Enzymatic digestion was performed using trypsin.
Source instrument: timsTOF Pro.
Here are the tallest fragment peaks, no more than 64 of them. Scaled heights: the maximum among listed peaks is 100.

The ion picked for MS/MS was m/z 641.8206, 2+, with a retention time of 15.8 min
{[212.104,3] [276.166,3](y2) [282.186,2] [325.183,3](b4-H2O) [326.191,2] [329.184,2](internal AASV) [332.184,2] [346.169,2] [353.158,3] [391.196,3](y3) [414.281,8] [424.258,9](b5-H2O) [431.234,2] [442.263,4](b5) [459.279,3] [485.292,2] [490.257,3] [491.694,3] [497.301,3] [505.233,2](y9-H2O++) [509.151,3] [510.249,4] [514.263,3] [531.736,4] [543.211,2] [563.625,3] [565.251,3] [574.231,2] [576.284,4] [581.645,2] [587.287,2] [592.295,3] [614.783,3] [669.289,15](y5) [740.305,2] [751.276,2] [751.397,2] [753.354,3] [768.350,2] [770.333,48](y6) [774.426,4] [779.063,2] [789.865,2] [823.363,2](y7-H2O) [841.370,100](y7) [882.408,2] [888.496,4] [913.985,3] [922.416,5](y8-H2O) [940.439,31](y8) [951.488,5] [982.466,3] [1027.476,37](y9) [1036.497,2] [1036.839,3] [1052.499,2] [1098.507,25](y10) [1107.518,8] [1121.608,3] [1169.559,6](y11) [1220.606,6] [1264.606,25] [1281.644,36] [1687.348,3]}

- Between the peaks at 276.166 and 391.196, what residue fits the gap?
  Measured gap 115.030 versus residue mass 115.027: a match to aspartate (D).

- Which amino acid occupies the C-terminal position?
  That is arginine (R).

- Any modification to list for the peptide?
  No, there is none to report.

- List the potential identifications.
    LAASVATDYDTR, 99%

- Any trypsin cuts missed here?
  None.

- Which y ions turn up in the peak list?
  y2, y3, y5, y6, y7, y8, y9, y10 and y11.